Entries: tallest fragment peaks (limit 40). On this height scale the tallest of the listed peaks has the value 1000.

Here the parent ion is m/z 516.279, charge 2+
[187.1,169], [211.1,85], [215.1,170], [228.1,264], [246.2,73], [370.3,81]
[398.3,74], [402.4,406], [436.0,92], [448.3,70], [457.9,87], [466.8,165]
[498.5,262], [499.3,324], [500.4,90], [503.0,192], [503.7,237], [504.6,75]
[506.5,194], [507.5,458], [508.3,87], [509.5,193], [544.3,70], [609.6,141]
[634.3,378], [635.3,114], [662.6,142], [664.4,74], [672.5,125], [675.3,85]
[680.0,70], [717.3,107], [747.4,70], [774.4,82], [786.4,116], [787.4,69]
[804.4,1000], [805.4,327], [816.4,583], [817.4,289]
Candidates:
1. VQGIWSDVK | 99%
Mods: none | Monoisotopic mass: 1030.5447 Da | Bonds covered: 6 of 8 | Precursor neutral mass: 1030.543 Da | Residues whose order the peaks leave open: S6-D7, V8-K9
Assigned peaks:
mz,ion
211.1,b2-NH3
228.1,b2
246.2,y2
398.3,b4
448.3,y4
466.8,y8++
507.5,precursor-H2O++
634.3,y5
635.3,y5 13C
747.4,y6
786.4,b7
804.4,y7
805.4,y7 13C

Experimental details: The sample was sourced from Magallana gigas. Recorded for this sample: material: gill mitochondria; extract: phosphoprotein-enriched mitochondrial proteins. Proteins were cut into peptides with trypsin. The fragment scans are low resolution (about ±0.5 m/z).